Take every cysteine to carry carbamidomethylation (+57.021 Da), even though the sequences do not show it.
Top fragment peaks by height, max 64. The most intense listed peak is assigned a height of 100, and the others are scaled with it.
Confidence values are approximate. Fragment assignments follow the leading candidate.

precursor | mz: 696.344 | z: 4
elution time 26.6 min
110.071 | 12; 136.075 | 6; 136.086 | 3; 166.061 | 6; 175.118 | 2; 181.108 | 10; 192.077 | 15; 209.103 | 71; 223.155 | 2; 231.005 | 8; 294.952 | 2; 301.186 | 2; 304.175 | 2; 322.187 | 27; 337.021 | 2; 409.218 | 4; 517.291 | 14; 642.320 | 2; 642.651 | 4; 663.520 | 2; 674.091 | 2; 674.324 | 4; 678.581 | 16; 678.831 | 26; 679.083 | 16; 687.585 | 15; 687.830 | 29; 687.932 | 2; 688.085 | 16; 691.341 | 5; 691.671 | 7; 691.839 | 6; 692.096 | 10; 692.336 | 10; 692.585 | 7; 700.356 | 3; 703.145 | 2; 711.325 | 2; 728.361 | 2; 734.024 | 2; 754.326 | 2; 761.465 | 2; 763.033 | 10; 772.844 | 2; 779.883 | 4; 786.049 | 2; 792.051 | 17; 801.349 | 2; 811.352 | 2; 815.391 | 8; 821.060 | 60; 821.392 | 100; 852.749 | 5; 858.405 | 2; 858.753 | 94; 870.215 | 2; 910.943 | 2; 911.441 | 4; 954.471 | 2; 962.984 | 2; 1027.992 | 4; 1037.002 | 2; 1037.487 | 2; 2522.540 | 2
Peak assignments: 175.12 = y1 +R, 517.29 = y9^2, 962.98 = y18^2, 642.32 = y18^3, 691.34 = y19^3 +F, 734.02 = y20^3 +Q, 763.03 = y21^3 +S, 792.05 = y22^3 +S, 821.06 = y23^3 +S, 858.75 = y24^3 +L, 678.58 = y25^4 +H, 209.10 = b2 +AH, 322.19 = b3 +L, 409.22 = b4 +S, 858.41 = b8, 910.94 = y17-NH3^2, 954.47 = y18-NH3^2, 1027.99 = y19-NH3^2, 304.18 = b3-H2O, 181.11 = a2, 691.84 = prec-H2O^4, 110.07 = imm H, 678.83 = y25^4 iso1, 679.08 = y25^4 iso2, 691.67 = y19^3 iso1, 692.10 = prec-H2O^4 iso1, 821.39 = y23^3 iso1
Plausible peptides:
#1 AHLSSSQFSSGSQSSRDVTSSSRQIR | very likely, 90%
Modified residues: none | Formula: C111H184N40O44 | Matched intensity: 74% | Protein's organism: Homo sapiens | Precursor neutral mass: 2781.347 Da | Order taken from the database: S9-D17, V18-I25

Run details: Sample organism: Homo sapiens. Fragmentation used: HCD.